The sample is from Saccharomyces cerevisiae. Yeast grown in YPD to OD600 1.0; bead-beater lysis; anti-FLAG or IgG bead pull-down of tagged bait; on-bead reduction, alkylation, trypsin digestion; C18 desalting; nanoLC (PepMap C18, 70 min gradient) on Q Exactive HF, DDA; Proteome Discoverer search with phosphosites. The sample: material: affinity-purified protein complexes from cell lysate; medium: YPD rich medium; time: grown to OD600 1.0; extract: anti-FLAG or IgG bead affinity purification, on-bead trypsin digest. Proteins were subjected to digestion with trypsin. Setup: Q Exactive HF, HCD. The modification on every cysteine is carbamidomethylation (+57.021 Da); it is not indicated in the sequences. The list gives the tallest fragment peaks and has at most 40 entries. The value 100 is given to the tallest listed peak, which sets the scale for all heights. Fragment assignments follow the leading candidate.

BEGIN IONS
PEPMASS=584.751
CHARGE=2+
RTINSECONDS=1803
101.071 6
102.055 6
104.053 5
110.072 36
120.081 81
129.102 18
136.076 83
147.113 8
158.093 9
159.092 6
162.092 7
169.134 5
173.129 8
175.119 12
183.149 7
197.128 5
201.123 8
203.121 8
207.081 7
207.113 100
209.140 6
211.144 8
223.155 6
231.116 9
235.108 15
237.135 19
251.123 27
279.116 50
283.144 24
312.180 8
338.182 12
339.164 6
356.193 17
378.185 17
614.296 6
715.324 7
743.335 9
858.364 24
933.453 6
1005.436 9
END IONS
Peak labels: 175.119 -> y1 +R, 338.182 -> y2 +Y, 614.296 -> y4 +FE, 743.335 -> y5 +E, 858.364 -> y6 +D, 1005.436 -> y7 +F, 158.093 -> y1-NH3, 283.144 -> a2, 102.055 -> imm. E, 120.081 -> imm. F, 136.076 -> imm. Y
Potential peptides:
  YFDEFEYR, probability 0.99
PTMs: none
Theoretical neutral mass: 1167.4873 Da
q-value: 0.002
Protein match: Vitamin H transporter (VHT1, P53241)
Taxon: Saccharomyces cerevisiae
Observed mass: 1167.487 Da
Residues the ladder does not order: F5-E6